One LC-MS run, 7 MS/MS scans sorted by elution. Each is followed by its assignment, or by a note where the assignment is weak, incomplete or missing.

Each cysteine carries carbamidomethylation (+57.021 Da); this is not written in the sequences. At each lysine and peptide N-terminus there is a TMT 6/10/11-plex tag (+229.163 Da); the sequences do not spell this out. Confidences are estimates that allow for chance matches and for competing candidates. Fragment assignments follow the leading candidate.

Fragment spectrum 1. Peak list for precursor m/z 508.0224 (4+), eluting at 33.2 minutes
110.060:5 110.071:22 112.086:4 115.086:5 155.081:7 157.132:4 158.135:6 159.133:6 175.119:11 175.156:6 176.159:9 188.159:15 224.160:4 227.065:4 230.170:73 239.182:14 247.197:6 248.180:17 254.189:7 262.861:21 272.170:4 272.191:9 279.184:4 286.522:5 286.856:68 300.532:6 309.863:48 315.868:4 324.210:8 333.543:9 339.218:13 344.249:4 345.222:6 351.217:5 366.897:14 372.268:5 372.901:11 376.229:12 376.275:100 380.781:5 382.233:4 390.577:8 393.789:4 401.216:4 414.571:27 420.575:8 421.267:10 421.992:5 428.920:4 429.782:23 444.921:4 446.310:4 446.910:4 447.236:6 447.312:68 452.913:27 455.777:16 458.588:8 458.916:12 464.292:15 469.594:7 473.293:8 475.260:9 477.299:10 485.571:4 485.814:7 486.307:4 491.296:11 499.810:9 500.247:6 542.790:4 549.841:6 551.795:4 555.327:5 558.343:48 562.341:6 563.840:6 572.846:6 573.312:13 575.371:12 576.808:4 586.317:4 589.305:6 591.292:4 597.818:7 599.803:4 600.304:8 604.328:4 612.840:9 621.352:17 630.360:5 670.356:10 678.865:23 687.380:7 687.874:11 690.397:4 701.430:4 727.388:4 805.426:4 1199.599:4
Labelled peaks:
- y(1) +K, 376.275
- y(2) +A, 447.312
- y(2)²⁺, 224.160
- y(3) +Q, 575.371
- y(4) +D, 690.397
- y(5) +D, 805.426
- b(2)²⁺ +RK, 372.268
- b(3)²⁺ +D, 429.782
- b(3)³⁺, 286.856
- b(8)³⁺, 485.571
- y(3)-NH3, 558.343
- b(3)-NH3²⁺, 421.267
- b(4)-H3PO4²⁺, 464.292
- b(5)-H3PO4²⁺, 499.810
- b(6)-H3PO4²⁺, 563.840
- b(7)-H3PO4²⁺, 621.352
- b(8)-H3PO4²⁺, 678.865
- imm R-NH3, 112.086
- cleaved tag, 230.170
What it could be:
1. RKDS[+79.9663]AQDDQAK (confident)
Bonds covered: 7 of 10

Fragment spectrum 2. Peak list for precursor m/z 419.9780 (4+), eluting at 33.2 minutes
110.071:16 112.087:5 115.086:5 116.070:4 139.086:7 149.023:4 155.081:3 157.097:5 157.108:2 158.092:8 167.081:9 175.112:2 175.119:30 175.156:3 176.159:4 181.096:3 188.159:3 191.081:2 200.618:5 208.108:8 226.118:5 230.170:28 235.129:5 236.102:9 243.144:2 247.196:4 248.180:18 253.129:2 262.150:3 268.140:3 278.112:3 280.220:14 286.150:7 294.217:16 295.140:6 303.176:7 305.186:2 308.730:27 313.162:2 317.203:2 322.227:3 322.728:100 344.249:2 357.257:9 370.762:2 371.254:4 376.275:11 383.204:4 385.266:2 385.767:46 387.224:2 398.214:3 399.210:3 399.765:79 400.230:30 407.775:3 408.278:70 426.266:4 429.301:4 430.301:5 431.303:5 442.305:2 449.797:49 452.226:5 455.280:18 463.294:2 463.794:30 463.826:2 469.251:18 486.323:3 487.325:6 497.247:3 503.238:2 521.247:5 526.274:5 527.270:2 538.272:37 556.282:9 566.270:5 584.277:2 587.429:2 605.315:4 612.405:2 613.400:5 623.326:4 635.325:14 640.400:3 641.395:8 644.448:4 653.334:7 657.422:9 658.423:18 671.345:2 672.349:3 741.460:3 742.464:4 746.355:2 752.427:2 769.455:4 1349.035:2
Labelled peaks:
- y(1) +R, 175.119
- y(2) +Q, 303.176
- y(3) +P, 400.230
- y(3)²⁺, 200.618
- b(1) +K, 587.429
- b(1)²⁺, 294.217
- b(2) +G, 644.448
- b(2)²⁺, 322.728
- b(3)²⁺ +P, 371.254
- b(4)²⁺ +G, 399.765
- b(5)²⁺ +Q, 463.794
- y(1)-H2O, 157.108
- y(1)-NH3, 158.092
- y(2)-NH3, 286.150
- y(3)-NH3, 383.204
- y(4)-H3PO4, 469.251
- y(4)-H3PO4²⁺, 235.129
- y(5)-H3PO4, 556.282
- y(6)-H3PO4, 653.334
- b(5)-NH3²⁺, 455.280
- imm R-NH3, 112.087
- cleaved tag, 230.170
What it could be:
1. KGPGQPSS[+79.9663]PQR (confident)
Bonds covered: 8 of 10

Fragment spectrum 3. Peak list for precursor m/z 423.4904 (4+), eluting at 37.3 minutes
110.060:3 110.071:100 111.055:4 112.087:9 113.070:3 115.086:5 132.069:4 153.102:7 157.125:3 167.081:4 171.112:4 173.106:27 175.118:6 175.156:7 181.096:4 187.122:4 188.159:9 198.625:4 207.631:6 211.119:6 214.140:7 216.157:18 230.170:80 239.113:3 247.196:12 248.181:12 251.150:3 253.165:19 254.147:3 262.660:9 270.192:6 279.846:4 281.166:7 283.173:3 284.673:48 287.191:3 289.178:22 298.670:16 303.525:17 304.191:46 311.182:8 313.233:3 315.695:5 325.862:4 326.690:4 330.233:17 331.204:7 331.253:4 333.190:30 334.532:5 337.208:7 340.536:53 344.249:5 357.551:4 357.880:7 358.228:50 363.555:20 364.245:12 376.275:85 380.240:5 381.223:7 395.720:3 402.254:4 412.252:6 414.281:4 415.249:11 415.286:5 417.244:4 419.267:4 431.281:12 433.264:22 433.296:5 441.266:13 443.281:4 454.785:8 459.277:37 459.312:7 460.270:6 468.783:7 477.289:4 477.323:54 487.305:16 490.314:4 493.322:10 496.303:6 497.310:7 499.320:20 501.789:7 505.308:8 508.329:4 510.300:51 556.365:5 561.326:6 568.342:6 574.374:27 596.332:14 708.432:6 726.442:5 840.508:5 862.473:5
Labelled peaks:
- y(1) +K, 376.275
- y(2) +T, 477.323
- y(3) +P, 574.374
- b(1) +Q, 358.228
- b(2) +T, 459.277
- b(3) +H, 596.332
- b(3)²⁺, 298.670
- b(5)²⁺ +LR, 433.264
- b(5)³⁺, 289.178
- b(6)²⁺ +A, 468.783
- y(2)-H2O, 459.312
- y(3)-H2O, 556.365
- y(7)-H3PO4²⁺, 499.320
- b(2)-H2O, 441.266
- b(6)-NH3²⁺, 460.270
- b(7)-H3PO4²⁺, 510.300
- a(1), 330.233
- a(2), 431.281
- a(3), 568.342
- internal-TH-CO, 211.119
- internal-TH, 239.113
- internal-HL, 251.150
- internal-LR, 270.192
- imm H, 110.071
- imm R-NH3, 112.087
- cleaved tag, 230.170
What it could be:
1. QTHLRAT[+79.9663]PTK (confident)
Bonds covered: 8 of 9

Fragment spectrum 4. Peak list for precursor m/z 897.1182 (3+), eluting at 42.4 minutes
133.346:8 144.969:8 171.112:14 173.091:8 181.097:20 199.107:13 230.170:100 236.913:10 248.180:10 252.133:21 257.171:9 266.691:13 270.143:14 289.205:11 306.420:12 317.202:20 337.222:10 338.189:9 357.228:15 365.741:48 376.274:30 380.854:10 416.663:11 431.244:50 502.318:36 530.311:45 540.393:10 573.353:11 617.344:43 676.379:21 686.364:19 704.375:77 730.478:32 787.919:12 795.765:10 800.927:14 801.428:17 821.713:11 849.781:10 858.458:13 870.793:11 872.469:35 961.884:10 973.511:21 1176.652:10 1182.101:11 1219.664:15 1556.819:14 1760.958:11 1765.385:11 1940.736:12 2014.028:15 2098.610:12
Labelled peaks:
- y(1) +K, 376.274
- y(2)²⁺ +R, 266.691
- y(4) +PT, 730.478
- y(4)²⁺, 365.741
- b(1) +S, 317.202
- b(2) +N, 431.244
- b(3) +V, 530.311
- b(4) +S, 617.344
- b(5) +S, 704.375
- b(6) +P, 801.428
- b(7) +A, 872.469
- b(8) +T, 973.511
- y(4)-NH3²⁺, 357.228
- b(5)-H2O, 686.364
- a(1), 289.205
- a(3), 502.318
- a(5), 676.379
- internal-TP-CO, 171.112
- internal-AT, 173.091
- internal-TP-H2O, 181.097
- internal-TP, 199.107
- internal-PAT-H2O, 252.133
- internal-PAT, 270.143
- cleaved tag, 230.170
What it could be:
1. SNVSSPATPTASSSSSTT[+79.9663]PTRK (unlikely)
2. SNVSSPATPTAS[+79.9663]SSSSTTPTRK (unlikely)
3. SNVSSPATPT[+79.9663]ASSSSSTTPTRK (unlikely)
4. SNVSSPATPTASS[+79.9663]SSSTTPTRK (unlikely)
These differ only in where the modification sits.

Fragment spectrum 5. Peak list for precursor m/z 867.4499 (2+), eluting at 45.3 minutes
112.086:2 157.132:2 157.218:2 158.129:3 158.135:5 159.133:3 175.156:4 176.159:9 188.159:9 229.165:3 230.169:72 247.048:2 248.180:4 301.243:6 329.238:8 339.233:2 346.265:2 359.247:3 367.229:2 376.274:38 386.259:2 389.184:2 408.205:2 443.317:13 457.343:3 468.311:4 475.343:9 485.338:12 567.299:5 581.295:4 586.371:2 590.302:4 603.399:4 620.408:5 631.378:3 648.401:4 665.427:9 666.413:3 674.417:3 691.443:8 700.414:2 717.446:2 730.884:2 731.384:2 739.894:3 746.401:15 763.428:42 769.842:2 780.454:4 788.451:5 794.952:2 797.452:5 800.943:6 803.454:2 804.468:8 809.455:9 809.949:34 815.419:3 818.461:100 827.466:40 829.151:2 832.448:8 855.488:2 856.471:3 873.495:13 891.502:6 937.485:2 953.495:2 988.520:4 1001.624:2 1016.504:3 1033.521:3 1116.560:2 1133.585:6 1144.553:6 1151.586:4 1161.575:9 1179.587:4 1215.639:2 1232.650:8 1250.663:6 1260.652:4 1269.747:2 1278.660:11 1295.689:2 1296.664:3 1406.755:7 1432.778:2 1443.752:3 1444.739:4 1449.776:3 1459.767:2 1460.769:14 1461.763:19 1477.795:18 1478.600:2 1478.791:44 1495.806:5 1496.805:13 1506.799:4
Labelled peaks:
- y(1) +K, 376.274
- y(2) +V, 475.343
- y(3) +Q, 603.399
- y(4) +N, 717.446
- y(5) +S, 804.468
- b(1) +V, 329.238
- b(2) +R, 485.338
- b(3) +Y, 648.401
- b(4) +D, 763.428
- y(1)-NH3, 359.247
- y(3)-NH3, 586.371
- y(4)-NH3, 700.414
- y(6)-H3PO4, 873.495
- y(7)-H3PO4, 988.520
- y(8)-H3PO4, 1151.586
- b(2)-NH3, 468.311
- b(3)-NH3, 631.378
- b(4)-NH3, 746.401
- b(5)-H3PO4, 832.448
- b(7)-H3PO4, 1033.521
- b(8)-H3PO4, 1161.575
- b(8)-H3PO4²⁺, 581.295
- b(9)-H3PO4, 1260.652
- a(1), 301.243
- a(2), 457.343
- a(3), 620.408
- prec-H3PO4²⁺, 818.461
- imm R-NH3, 112.086
- cleaved tag, 230.169
What it could be:
1. VRYDS[+79.9663]SNQVK (probable)
Bonds covered: 9 of 9

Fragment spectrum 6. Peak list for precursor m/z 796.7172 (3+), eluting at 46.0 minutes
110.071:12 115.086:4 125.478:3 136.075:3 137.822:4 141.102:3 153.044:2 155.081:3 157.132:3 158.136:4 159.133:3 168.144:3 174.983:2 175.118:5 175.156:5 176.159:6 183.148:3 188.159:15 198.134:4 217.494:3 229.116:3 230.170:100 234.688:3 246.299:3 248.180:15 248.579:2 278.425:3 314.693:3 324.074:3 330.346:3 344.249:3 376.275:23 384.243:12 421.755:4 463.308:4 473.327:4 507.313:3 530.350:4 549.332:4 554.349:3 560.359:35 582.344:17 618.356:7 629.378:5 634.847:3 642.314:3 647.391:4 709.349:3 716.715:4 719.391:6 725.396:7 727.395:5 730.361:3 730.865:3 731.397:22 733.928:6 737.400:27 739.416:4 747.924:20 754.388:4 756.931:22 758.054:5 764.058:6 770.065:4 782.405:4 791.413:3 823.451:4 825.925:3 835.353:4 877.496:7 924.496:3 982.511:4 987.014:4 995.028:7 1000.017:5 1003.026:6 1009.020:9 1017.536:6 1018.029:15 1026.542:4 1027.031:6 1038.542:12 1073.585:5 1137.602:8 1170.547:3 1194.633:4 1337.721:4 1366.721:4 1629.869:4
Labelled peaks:
- y(1) +K, 376.275
- y(2) +S, 463.308
- y(3) +P, 560.359
- b(2) +PG, 384.243
- b(4) +PT, 582.344
- b(7) +PSG, 823.451
- b(8) +T, 924.496
- b(9) +N, 1038.542
- b(10) +V, 1137.602
- b(11) +G, 1194.633
- y(4)-H3PO4, 629.378
- y(4)-H2O, 709.349
- y(6)-H3PO4²⁺, 421.755
- b(15)-H3PO4²⁺, 782.405
- a(4), 554.349
- prec-H3PO4³⁺, 764.058
- cleaved tag, 230.170
What it could be:
1. PGPTPSGTNVGSS[+79.9663]GRS[+79.9663]PSK (likely)
2. PGPTPSGTNVGS[+79.9663]SGRS[+79.9663]PSK (unlikely)
These differ only in where the modification sits.

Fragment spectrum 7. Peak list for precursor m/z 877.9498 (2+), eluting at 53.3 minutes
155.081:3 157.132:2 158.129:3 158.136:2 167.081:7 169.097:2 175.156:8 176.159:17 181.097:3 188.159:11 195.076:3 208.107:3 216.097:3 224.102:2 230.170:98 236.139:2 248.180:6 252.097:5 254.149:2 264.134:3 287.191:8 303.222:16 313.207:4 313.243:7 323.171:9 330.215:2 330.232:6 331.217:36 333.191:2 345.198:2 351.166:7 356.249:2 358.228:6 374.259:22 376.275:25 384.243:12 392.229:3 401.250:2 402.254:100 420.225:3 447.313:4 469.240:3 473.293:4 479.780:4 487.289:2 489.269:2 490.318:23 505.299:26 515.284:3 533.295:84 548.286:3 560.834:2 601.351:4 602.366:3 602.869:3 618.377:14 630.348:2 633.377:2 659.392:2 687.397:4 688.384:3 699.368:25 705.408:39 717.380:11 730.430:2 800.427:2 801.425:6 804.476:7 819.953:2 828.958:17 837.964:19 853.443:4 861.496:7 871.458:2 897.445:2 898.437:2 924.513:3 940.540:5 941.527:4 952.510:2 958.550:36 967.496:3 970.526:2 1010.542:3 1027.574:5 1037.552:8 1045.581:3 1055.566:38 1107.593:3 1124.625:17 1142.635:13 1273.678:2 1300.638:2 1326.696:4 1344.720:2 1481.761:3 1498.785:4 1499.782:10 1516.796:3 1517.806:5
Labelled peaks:
- y(1) +K, 376.275
- y(2) +N, 490.318
- y(3) +Q, 618.377
- y(4) +S, 705.408
- y(5) +V, 804.476
- y(6) +G, 861.496
- y(7) +P, 958.550
- y(7)²⁺, 479.780
- b(1) +T, 331.217
- b(2) +A, 402.254
- b(3) +M, 533.295
- b(4) +P, 630.348
- y(2)-NH3, 473.293
- y(3)-NH3, 601.351
- y(4)-H2O, 687.397
- y(4)-NH3, 688.384
- y(7)-H2O, 940.540
- y(7)-NH3, 941.527
- y(8)-H3PO4, 1027.574
- y(9)-H3PO4, 1124.625
- y(11)-H3PO4, 1326.696
- b(2)-H2O, 384.243
- b(3)-H2O, 515.284
- b(5)-H3PO4, 699.368
- b(7)-H3PO4, 853.443
- b(8)-H3PO4, 952.510
- a(1), 303.222
- a(2), 374.259
- a(3), 505.299
- prec-H3PO4²⁺, 828.958
- internal-PG, 155.081
- internal-SQ, 216.097
- internal-PGV, 254.149
- internal-PGVSQ, 469.240
- cleaved tag, 230.170
What it could be:
1. TAMPS[+79.9663]PGVSQNK (confident)
Bonds covered: 11 of 11

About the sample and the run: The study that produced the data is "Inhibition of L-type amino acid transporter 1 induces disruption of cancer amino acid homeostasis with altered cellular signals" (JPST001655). Source species: Homo sapiens. The sample: material: biliary tract cancer cells; strain: KKU-100; time: 30 min; extract: Fe(III)-IMAC phosphopeptide enrichment. Digested with trypsin. The measurements were made on Q Exactive.